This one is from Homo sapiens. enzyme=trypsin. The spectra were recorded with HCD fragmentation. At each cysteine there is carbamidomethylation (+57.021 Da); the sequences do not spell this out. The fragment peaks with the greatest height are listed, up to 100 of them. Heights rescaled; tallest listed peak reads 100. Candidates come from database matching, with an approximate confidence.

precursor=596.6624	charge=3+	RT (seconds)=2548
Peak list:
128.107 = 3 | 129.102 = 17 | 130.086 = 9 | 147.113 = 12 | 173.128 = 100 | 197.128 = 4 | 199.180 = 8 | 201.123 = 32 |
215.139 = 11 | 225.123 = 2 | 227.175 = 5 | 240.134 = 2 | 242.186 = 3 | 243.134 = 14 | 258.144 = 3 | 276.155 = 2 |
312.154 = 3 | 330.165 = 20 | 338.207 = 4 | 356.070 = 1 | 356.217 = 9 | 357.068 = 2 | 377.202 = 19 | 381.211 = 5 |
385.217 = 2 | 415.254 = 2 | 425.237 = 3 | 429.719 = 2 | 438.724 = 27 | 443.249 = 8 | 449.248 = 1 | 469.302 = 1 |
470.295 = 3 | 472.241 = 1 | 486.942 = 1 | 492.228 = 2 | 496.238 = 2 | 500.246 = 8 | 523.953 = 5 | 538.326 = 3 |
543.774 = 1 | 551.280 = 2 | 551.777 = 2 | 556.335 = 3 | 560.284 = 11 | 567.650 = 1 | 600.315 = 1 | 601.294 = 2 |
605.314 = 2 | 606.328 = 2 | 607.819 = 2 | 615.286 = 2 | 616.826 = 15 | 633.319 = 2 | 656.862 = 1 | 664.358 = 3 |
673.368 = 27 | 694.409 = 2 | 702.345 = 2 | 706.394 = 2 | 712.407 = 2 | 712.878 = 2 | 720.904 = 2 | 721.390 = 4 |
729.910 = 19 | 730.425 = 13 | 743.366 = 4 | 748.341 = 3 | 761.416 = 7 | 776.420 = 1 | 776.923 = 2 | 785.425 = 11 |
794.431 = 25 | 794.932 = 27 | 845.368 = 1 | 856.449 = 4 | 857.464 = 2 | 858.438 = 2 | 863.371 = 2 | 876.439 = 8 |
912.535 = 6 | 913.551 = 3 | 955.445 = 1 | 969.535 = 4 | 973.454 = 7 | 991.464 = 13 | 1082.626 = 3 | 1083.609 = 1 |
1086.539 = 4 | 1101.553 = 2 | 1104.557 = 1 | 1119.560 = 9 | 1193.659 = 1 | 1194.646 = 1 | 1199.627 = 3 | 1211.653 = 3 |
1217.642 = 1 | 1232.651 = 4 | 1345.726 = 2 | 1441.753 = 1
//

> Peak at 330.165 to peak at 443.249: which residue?
gap=113.084; residue=leucine or isoleucine (L/I); residue mass=113.084

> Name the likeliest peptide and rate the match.
SLEILLKDDRLDTEK 99%

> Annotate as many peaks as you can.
{"y1-H2O": 129.102, "y1-NH3": 130.086, "y1": 147.113, "a2": 173.128, "int IL-CO": 199.180, "b2": 201.123, "int LE-CO": 215.139, "int LE-H2O": 225.123, "int IL": 227.175, "int LK": 242.186, "int LE": 243.134, "y2-H2O": 258.144, "y2": 276.155, "b3-H2O": 312.154, "b3": 330.165, "int LEI-H2O": 338.207, "int LEI": 356.217, "y3": 377.202, "y6 2+": 381.211, "int DRL": 385.217, "a4": 415.254, "b4-H2O": 425.237, "y7-H2O 2+": 429.719, "y7 2+": 438.724, "b4": 443.249, "int LEIL": 469.302, "int LLKD": 470.295, "int LKDD": 472.241, "y12 3+": 486.942, "y4": 492.228, "y8 2+": 496.238, "int DDRL": 500.246, "b5-H2O": 538.326, "y9-H2O 2+": 551.280, "y9-NH3 2+": 551.777, "b5": 556.335, "y9 2+": 560.284, "y14 3+": 567.650, "y5": 605.314, "y10-H2O 2+": 607.819, "y10 2+": 616.826, "y11-H2O 2+": 664.358, "y11 2+": 673.368, "b12 2+": 706.394, "y12-H2O 2+": 720.904, "y12-NH3 2+": 721.390, "y12 2+": 729.910, "y6": 761.416, "y13-H2O 2+": 785.425, "y13 2+": 794.431, "y13 2+ M+1": 794.932, "y7-H2O": 858.438, "y7": 876.439, "b8": 912.535, "y8-H2O": 973.454, "y8": 991.464, "y9-H2O": 1101.553, "y9": 1119.560, "y10": 1232.651, "y11": 1345.726}